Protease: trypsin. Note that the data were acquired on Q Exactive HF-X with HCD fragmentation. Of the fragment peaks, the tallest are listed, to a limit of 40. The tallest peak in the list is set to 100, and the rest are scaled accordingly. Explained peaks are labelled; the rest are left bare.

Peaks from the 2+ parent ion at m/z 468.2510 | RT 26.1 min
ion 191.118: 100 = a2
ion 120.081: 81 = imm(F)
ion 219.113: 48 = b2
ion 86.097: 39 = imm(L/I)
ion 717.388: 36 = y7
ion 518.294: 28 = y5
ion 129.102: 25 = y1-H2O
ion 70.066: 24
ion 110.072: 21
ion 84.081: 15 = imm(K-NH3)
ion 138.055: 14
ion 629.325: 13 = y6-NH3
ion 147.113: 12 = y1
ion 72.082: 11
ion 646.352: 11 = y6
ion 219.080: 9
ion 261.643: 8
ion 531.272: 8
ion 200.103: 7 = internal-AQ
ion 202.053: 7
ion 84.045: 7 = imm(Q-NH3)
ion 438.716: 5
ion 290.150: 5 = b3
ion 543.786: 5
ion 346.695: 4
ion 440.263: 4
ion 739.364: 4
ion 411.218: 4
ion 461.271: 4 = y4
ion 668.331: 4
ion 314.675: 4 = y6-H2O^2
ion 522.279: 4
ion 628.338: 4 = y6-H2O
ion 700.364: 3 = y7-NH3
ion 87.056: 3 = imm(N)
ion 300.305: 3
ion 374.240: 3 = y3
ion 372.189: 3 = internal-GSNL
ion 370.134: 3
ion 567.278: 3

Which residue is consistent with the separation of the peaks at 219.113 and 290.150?
The residue mass of alanine (A) is 71.037, which matches the gap of 71.037.

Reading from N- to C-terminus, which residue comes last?
Lysine, symbol K.

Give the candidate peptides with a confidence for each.
AFAQGSNLK - firm

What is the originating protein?
Predicted gene 17067 (Gm17067, E9Q6S4), residues 167 to 175.

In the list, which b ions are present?
b2 and b3.

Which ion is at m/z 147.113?
The annotation at m/z 147.113 is y1, which stands for the last residue (K), charge 1+.

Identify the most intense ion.
The ion at m/z 191.118 is a2, corresponding to the first 2 residues (AF), charge 1+, minus CO.